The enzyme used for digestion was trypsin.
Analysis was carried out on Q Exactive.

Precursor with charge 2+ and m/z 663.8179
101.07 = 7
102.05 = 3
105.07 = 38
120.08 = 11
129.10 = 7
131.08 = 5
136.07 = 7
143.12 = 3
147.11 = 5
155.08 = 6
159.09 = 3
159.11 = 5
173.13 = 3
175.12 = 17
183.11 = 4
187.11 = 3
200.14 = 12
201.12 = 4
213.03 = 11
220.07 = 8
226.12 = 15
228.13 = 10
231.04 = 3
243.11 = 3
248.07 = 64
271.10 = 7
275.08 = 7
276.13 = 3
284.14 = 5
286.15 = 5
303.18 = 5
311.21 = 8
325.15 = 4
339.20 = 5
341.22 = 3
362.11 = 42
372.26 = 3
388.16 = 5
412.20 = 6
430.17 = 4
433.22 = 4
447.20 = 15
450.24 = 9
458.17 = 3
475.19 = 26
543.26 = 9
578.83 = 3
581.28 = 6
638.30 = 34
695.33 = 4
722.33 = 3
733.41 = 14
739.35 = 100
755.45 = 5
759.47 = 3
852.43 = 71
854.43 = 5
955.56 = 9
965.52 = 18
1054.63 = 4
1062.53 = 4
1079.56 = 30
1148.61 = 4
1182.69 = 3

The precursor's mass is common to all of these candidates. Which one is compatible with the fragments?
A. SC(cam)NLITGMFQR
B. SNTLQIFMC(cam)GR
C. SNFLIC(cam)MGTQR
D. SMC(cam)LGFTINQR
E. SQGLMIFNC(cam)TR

SC(cam)NLITGMFQR, option A.

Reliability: 0.99
Matched peaks: 101.07 -> imm. Q; 120.08 -> imm. F; 175.12 -> y1; 200.14 -> NL-CO internal; 220.07 -> a2; 228.13 -> NL internal; 248.07 -> b2; 275.08 -> C(cam)N internal; 276.13 -> FQ internal; 286.15 -> y2-NH3; 303.18 -> y2; 341.22 -> NLI internal; 362.11 -> b3; 388.16 -> C(cam)NL internal; 433.22 -> y3-NH3; 447.20 -> a4; 450.24 -> y3; 458.17 -> b4-NH3; 475.19 -> b4; 581.28 -> y4; 638.30 -> y5; 722.33 -> y6-NH3; 739.35 -> y6; 852.43 -> y7; 965.52 -> y8; 1062.53 -> y9-NH3; 1079.56 -> y9